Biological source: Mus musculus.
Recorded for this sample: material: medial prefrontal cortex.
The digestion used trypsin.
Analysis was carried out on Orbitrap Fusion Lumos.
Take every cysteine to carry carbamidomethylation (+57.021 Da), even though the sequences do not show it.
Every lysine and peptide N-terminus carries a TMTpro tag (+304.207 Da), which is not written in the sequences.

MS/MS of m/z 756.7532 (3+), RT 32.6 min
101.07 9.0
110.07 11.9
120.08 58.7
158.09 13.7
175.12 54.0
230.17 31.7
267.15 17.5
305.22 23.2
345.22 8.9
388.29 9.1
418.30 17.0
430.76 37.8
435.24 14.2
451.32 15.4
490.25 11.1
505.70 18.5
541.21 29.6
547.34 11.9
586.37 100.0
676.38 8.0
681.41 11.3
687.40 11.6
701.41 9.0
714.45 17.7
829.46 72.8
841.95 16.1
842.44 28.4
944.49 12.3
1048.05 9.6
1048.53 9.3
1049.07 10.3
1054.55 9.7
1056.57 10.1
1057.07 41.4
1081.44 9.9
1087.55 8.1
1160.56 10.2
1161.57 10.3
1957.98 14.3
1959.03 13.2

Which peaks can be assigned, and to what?
101.07 is imm(Q), 158.09 is y1-NH3, 175.12 is y1, 305.22 is tag ion, 345.22 is y3, 418.30 is b1, 547.34 is b2, 586.37 is y5, 676.38 is b3, 701.41 is y6, 829.46 is y7, 841.95 is b9^2, 944.49 is y8, 1160.56 is y10, 1161.57 is y10 13C

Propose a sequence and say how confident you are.
LEEKSEDQDLQGLR
Match confidence: very strong, 99%

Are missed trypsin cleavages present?
Count: 1. Location: after K4.

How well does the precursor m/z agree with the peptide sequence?
The calculated m/z equals 756.7491; accordingly, the error equals +5.4 ppm.

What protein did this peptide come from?
Isoform B of Methyl-CpG-binding protein 2 (Mecp2, Q9Z2D6-2), residues 26 to 39 (not unique: other genes encoding it, 1).